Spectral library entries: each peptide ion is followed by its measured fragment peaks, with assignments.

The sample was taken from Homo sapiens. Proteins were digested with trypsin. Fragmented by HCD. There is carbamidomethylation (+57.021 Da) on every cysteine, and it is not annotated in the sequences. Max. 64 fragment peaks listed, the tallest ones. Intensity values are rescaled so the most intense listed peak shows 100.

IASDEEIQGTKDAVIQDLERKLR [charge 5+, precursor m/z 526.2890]
<pre>
{963.491, 14}
{871.997, 14}
{871.509, 13}
{819.441, 13}
{807.495, 33}
{786.083, 11} y20^3
{781.471, 14}
{773.443, 13}
{748.416, 27}
{748.084, 16}
{747.741, 14} y19^3
{746.383, 12}
{728.416, 22} y12^2
{704.731, 11} y18^3
{677.824, 19}
{670.909, 13} y11^2
{670.330, 30}
{669.314, 15}
{667.339, 14}
{661.717, 15} y17^3
{645.362, 18}
{645.272, 23} b6
{638.371, 68}
{624.022, 35} y16^3
{622.406, 20}
{621.430, 22}
{618.350, 100}
{618.021, 39}
{585.852, 48} y9^2
{581.336, 34} y15^3
{533.302, 21}
{529.310, 64} y8^2
{520.803, 12}
{509.318, 32}
{508.348, 16}
{500.225, 21}
{465.281, 14} y7^2
{425.913, 20}
{411.188, 12}
{407.764, 13} y6^2
{395.264, 45}
{252.180, 31}
{243.134, 14}
{233.165, 13}
{215.139, 31}
{207.112, 15}
{201.123, 22}
{199.181, 28}
{197.129, 15}
{187.109, 12}
{187.072, 18}
{185.128, 30} b2
{183.149, 16}
{175.119, 15} y1
{159.112, 15}
{159.092, 21}
{157.134, 21} a2
{137.116, 45}
{136.076, 64}
{129.103, 29}
{120.081, 65}
{110.072, 13}
{102.055, 19} immonium E
{101.072, 12} immonium Q
</pre>
Certainty: very strong